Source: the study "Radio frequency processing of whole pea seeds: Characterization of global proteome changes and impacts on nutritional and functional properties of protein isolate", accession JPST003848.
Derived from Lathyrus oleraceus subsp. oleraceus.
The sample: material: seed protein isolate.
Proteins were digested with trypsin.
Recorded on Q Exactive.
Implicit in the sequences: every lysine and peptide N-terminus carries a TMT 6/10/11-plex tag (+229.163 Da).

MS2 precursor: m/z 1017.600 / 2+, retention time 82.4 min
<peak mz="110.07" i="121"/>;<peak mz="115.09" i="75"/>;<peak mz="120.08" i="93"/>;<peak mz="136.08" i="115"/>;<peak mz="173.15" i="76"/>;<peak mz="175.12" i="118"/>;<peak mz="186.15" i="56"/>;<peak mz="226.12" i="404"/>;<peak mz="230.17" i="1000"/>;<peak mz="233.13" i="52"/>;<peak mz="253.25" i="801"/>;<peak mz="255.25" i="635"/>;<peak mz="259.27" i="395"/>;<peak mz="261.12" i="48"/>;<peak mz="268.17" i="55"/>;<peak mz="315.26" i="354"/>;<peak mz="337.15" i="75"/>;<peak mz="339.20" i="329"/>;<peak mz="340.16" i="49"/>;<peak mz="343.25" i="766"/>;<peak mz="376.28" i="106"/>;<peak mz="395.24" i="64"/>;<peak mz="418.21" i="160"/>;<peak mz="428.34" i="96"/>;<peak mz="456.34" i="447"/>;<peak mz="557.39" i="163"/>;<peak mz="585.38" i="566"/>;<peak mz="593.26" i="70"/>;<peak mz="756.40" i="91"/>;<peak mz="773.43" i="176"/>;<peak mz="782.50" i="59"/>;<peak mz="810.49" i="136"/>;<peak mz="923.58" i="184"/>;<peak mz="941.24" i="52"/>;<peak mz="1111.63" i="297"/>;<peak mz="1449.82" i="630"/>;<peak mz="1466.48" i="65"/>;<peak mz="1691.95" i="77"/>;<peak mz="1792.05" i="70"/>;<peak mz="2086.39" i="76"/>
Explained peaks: y1 = 175.12, y7 = 773.43, y10 = 1111.63, y13 = 1449.82, y15 = 1691.95, b1 = 343.25, b2 = 456.34, b3 = 585.38, b5 = 810.49, b6 = 923.58, y3-NH3 = 418.21, y7-NH3 = 756.40, a1 = 315.26, a2 = 428.34, a3 = 557.39, a5 = 782.50, PQ internal = 226.12, PY-CO internal = 233.13, PY internal = 261.12, LPG internal = 268.17, PQL internal = 339.20, imm. Y = 136.08, cleaved tag = 230.17
Suggested sequence: LLEPQLPQLPGIAPYR (prob. 0.90)
Mods: only the fixed ones
Molecular formula: C93[13C]4H157N22[15N]O24
Explained intensity: 69%
Observed mass: 2033.185 Da